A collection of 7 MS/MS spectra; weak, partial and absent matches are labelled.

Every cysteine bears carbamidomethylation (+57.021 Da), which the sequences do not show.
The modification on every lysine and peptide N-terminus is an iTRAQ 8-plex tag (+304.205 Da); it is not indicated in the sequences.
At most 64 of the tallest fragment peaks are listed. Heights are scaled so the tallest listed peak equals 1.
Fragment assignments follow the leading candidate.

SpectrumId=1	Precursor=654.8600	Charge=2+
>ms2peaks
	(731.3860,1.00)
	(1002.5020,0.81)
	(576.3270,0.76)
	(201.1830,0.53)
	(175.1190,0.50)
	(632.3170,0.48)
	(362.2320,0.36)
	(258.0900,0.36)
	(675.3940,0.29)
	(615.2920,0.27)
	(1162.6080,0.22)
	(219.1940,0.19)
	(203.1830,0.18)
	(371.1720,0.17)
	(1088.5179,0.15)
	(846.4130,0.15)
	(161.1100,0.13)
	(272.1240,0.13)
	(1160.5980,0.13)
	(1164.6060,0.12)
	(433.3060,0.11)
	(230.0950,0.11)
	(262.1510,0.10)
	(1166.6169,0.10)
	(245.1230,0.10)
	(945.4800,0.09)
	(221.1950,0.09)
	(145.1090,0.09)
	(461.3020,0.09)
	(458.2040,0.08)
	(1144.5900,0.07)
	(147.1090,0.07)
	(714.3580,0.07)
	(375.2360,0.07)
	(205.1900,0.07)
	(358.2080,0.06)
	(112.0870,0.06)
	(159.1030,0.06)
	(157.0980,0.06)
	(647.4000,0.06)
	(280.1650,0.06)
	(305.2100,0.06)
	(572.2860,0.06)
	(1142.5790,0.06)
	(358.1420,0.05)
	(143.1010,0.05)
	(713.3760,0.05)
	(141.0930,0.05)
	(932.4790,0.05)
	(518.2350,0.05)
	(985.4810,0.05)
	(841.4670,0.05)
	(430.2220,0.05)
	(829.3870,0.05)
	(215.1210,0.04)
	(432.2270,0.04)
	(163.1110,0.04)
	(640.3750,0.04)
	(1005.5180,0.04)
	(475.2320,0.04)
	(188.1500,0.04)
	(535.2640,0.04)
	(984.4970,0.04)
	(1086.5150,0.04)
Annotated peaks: 175.1190 is y1 | 262.1510 is y2 | 375.2360 is y3 | 535.2640 is y4 | 632.3170 is y5 | 731.3860 is y6 | 846.4130 is y7 | 945.4800 is y8 | 362.2320 is b1 | 461.3020 is b2 | 576.3270 is b3 | 675.3940 is b4 | 932.4790 is b6 | 245.1230 is y2-NH3 | 358.2080 is y3-NH3 | 518.2350 is y4-NH3 | 615.2920 is y5-NH3 | 713.3760 is y6-H2O | 714.3580 is y6-NH3 | 829.3870 is y7-NH3 | 433.3060 is a2 | 647.4000 is a4 | 230.0950 is int PC-CO | 258.0900 is int PC | 371.1720 is int PCL | 458.2040 is int PCLS | 112.0870 is R-NH3 immonium | 305.2100 is tag ion
Best candidate: GVDVPCLSR isolated at M+2
Estimated confidence: 0.99
Not ruled out: none
Modifications: only the fixed ones
Bonds covered: 8 of 8

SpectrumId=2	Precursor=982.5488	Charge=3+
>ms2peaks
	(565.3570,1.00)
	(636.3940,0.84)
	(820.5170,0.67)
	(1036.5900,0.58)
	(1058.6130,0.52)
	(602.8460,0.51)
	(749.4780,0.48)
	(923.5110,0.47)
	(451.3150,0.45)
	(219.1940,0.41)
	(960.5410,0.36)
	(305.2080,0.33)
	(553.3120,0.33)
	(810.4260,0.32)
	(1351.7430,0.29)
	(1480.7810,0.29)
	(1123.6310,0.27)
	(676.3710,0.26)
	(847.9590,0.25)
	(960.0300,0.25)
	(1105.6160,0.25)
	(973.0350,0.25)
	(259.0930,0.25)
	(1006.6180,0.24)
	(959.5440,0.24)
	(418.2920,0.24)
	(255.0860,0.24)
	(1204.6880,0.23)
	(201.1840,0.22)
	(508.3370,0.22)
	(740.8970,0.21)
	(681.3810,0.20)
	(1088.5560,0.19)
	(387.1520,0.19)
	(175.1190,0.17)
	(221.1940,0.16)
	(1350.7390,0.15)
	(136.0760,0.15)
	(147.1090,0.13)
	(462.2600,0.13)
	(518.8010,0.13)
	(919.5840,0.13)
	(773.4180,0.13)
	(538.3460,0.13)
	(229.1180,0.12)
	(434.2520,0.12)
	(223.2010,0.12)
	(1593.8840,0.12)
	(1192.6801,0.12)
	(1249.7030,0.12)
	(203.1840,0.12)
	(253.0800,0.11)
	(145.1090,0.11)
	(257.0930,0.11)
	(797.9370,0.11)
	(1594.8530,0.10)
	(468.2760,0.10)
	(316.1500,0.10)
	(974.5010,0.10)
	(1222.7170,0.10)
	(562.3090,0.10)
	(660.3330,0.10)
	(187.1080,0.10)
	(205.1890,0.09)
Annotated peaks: 451.3150 is y1 | 508.3370 is y2 | 565.3570 is y3 | 636.3940 is y4 | 749.4780 is y5 | 820.5170 is y6 | 919.5840 is y7 | 1006.6180 is y8 | 1192.6801 is y10 | 1249.7030 is y11 | 1350.7390 is y12 | 468.2760 is b1 | 681.3810 is b3 | 810.4260 is b4 | 923.5110 is b5 | 1036.5900 is b6 | 1123.6310 is b7 | 1222.7170 is b8 | 1351.7430 is b9 | 1480.7810 is b10 | 1593.8840 is b11 | 1105.6160 is b7-H2O | 1204.6880 is b8-H2O | 187.1080 is int SV | 229.1180 is int VE | 259.0930 is int EE | 316.1500 is int SVE | 136.0760 is Y immonium
Best candidate: YNVEILSVEELTGDASVAIAGGK isolated at M+2
Estimated confidence: 0.99
Not ruled out: none
Modifications: only the fixed ones
Bonds covered: 20 of 22

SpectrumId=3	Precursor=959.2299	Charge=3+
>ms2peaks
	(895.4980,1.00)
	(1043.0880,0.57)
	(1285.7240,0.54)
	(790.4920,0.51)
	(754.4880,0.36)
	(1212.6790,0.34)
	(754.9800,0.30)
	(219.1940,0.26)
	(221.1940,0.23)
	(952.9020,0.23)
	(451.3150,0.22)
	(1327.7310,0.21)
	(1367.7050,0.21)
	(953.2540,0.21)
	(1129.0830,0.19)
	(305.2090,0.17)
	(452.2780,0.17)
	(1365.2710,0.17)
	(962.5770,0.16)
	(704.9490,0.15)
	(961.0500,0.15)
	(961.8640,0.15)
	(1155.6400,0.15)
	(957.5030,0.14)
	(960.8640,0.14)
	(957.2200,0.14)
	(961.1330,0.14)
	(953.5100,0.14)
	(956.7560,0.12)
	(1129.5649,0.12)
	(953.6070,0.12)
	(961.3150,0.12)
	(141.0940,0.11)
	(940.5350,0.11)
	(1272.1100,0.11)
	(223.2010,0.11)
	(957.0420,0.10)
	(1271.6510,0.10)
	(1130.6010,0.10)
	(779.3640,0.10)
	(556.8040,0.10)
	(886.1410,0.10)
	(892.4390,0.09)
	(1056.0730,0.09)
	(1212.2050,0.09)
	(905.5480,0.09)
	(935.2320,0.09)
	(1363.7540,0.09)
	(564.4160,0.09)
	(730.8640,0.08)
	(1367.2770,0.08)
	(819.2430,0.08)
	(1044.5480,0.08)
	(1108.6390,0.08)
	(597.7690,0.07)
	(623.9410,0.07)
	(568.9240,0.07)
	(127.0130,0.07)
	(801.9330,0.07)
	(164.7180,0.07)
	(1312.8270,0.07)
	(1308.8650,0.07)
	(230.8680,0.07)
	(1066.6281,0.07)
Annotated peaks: 451.3150 is y1 | 790.4920 is y4 | 704.9490 is y7^2+ | 754.4880 is y8^2+ | 940.5350 is y12^2+ | 1155.6400 is y16^2+ | 1212.2050 is y17^2+ | 452.2780 is b1 | 1066.6281 is b7 | 1367.7050 is b10 | 1043.0880 is b14^2+ | 1212.6790 is b17^2+ | 952.9020 is prec-H2O^3+ | 305.2090 is tag ion
Best candidate: FLSITEAGEDVSVKPEIK isolated at M+1
Estimated confidence: 0.50
Not ruled out: anything else 0.50

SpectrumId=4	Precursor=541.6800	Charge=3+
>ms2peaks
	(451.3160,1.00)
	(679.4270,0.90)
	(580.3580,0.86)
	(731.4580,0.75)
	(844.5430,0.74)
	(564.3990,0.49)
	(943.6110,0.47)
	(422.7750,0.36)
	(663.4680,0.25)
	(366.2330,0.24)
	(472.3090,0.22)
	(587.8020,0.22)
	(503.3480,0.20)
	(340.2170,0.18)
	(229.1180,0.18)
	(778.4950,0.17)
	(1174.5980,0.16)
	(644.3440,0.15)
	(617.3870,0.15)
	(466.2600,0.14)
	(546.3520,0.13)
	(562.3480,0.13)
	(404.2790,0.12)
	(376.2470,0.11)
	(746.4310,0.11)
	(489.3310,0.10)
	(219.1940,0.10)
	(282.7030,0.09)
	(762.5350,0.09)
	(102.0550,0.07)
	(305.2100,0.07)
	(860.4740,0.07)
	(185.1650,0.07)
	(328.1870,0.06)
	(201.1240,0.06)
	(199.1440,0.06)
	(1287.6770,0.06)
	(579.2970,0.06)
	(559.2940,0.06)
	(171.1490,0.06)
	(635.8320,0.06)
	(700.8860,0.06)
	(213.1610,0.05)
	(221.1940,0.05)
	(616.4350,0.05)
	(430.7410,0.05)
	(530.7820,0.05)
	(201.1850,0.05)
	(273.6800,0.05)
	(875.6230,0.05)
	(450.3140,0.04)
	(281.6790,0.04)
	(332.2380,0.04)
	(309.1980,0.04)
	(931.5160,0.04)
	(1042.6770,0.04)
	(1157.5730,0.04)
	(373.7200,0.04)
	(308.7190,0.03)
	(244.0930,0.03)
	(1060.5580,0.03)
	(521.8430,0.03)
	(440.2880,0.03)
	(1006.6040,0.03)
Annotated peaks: 451.3160 is y1 | 580.3580 is y2 | 679.4270 is y3 | 340.2170 is y3^2+ | 778.4950 is y4 | 1006.6040 is y6 | 404.2790 is b1 | 503.3480 is b2 | 616.4350 is b3 | 731.4580 is b4 | 844.5430 is b5 | 943.6110 is b6 | 1042.6770 is b7 | 562.3480 is y2-H2O | 281.6790 is y2-H2O^2+ | 171.1490 is int VV-CO | 185.1650 is int VI-CO | 199.1440 is int VV | 201.1240 is int ID-CO | 213.1610 is int VI | 229.1180 is int ID | 328.1870 is int VID | 102.0550 is E immonium | 305.2100 is tag ion
Best candidate: VVIDLVVEK isolated at M+1
Estimated confidence: 0.99
Not ruled out: none
Modifications: only the fixed ones
Bonds covered: 8 of 8

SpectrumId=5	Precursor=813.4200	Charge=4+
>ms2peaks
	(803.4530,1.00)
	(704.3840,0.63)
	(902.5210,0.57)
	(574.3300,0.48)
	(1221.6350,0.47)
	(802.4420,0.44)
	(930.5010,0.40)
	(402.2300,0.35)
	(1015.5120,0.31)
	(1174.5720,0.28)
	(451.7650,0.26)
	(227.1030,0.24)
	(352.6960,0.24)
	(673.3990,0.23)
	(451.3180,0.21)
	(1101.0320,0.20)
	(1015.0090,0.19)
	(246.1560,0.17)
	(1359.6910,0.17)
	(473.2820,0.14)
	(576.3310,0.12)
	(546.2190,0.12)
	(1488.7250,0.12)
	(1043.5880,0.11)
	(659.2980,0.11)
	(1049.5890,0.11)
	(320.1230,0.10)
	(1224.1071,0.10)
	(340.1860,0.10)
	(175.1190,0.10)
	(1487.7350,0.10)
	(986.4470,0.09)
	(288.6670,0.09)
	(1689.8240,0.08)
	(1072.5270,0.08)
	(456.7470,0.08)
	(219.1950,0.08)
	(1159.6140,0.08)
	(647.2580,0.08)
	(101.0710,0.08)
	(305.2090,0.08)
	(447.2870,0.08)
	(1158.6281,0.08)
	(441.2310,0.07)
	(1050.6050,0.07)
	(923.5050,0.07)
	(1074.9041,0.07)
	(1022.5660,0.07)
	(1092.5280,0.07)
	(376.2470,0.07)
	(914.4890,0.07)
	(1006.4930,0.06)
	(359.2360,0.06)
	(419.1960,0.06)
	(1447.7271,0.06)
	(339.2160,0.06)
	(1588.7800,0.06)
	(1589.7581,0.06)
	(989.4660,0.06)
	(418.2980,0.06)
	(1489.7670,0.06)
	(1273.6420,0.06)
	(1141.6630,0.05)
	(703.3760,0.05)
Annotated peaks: 175.1190 is y1 | 246.1560 is y2 | 359.2360 is y3 | 473.2820 is y4 | 574.3300 is y5 | 673.3990 is y6 | 802.4420 is y7 | 930.5010 is y8 | 1043.5880 is y9 | 1158.6281 is y10 | 1359.6910 is y12 | 1487.7350 is y14 | 1588.7800 is y15 | 1689.8240 is y16 | 1015.0090 is y19^2+ | 1072.5270 is y20^2+ | 1101.0320 is y21^2+ | 1174.5720 is y22^2+ | 1224.1071 is y23^2+ | 1273.6420 is y24^2+ | 376.2470 is b1 | 447.2870 is b2 | 576.3310 is b3 | 704.3840 is b4 | 803.4530 is b5 | 902.5210 is b6 | 1049.5890 is b7 | 1221.6350 is b9 | 1447.7271 is b11 | 456.7470 is y8-H2O^2+ | 1006.4930 is y19-NH3^2+ | 1092.5280 is y21-NH3^2+ | 227.1030 is int PE | 320.1230 is int FGD | 340.1860 is int PEI | 441.2310 is int PEIT | 101.0710 is Q immonium | 1015.5120 is y19^2+ M+1
Best candidate: AAEQVVFGDPEITTGASNDLQQ(deam)VTNIAR isolated at M+1
Estimated confidence: 0.85
Not ruled out: anything else 0.15
Modifications: deamidation on Q22
Bonds covered: 24 of 27

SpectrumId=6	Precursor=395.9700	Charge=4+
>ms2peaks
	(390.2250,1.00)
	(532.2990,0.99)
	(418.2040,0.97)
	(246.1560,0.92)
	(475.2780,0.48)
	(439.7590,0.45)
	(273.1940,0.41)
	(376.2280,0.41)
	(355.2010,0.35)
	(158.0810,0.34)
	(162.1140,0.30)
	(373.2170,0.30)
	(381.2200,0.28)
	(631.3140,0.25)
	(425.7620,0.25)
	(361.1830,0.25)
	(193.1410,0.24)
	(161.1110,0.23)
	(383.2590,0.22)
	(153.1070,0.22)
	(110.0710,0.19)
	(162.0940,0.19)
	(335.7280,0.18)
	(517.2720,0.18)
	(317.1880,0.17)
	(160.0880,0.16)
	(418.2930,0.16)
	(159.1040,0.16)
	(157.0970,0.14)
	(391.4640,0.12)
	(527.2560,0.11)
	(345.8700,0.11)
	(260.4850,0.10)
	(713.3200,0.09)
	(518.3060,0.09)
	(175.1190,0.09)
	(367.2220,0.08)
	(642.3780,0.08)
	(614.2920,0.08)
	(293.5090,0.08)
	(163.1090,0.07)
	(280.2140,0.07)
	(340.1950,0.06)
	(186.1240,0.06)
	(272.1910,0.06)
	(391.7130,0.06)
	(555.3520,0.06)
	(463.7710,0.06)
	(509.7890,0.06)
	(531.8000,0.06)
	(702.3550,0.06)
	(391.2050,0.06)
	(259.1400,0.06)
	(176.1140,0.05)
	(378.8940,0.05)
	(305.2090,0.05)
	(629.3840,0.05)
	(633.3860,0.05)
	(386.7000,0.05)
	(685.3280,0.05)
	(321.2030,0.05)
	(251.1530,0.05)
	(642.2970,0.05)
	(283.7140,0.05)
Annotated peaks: 175.1190 is y1 | 246.1560 is y2 | 361.1830 is y3 | 418.2040 is y4 | 517.2720 is y5 | 259.1400 is y5^2+ | 631.3140 is y6 | 702.3550 is y7 | 418.2930 is b1 | 555.3520 is b2 | 642.3780 is b3 | 390.2250 is b4^2+ | 260.4850 is b4^3+ | 439.7590 is b5^2+ | 293.5090 is b5^3+ | 475.2780 is b6^2+ | 317.1880 is b6^3+ | 532.2990 is b7^2+ | 355.2010 is b7^3+ | 614.2920 is y6-NH3 | 685.3280 is y7-NH3 | 381.2200 is b4-H2O^2+ | 391.4640 is prec-NH3^4+ | 157.0970 is int VG | 110.0710 is H immonium | 305.2090 is tag ion | 391.7130 is prec-NH3^4+ M+1
Best candidate: LHSHVANVGDAR isolated at M+1
Estimated confidence: 0.99
Not ruled out: none
Modifications: only the fixed ones
Bonds covered: 11 of 11

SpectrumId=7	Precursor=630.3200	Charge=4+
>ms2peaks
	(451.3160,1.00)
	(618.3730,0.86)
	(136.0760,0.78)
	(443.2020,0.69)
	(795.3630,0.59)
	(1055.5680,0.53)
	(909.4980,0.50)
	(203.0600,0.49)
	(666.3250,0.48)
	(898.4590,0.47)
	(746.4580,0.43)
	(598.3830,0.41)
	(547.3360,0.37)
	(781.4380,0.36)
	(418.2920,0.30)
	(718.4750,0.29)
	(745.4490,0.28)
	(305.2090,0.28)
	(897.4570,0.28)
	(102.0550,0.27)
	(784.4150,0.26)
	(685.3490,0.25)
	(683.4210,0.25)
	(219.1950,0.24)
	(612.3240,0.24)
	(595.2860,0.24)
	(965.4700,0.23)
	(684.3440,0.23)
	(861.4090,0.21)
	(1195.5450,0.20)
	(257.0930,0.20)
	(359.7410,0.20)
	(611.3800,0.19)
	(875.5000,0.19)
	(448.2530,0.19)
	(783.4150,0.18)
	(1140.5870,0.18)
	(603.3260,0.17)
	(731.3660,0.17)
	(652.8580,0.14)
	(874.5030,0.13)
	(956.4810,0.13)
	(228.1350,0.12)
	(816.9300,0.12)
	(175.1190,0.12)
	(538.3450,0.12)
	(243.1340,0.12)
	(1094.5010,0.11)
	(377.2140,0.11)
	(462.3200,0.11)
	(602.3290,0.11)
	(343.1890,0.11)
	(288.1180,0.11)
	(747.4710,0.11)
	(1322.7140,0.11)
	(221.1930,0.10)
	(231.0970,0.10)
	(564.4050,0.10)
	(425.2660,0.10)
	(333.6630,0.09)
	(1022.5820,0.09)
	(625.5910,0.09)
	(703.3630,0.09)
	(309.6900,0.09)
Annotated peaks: 175.1190 is y1 | 377.2140 is y3 | 448.2530 is y4 | 595.2860 is y5 | 666.3250 is y6 | 333.6630 is y6^2+ | 795.3630 is y7 | 965.4700 is y9 | 1094.5010 is y10 | 1195.5450 is y11 | 418.2920 is b1 | 547.3360 is b2 | 618.3730 is b3 | 781.4380 is b4 | 909.4980 is b5 | 1022.5820 is b6 | 1322.7140 is b9 | 731.3660 is y7-CH4SO | 288.1180 is int TEG | 102.0550 is E immonium | 136.0760 is Y immonium
Best candidate: LEAYQLNSVTEGIEAM(ox)ATTR isolated at M+1
Estimated confidence: 0.65
Not ruled out: LEAYQLN(deam)SVTEGIEAM(ox)ATTR 0.35

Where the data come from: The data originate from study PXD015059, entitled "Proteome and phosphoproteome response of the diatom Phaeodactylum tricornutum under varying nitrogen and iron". Sample source (organism): Phaeodactylum tricornutum. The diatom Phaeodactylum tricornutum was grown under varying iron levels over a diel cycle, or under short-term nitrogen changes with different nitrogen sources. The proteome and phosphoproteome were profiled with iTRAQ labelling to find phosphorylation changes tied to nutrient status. The peptides come from proteins digested with trypsin. The experiment used LTQ Orbitrap Velos as its mass spectrometer.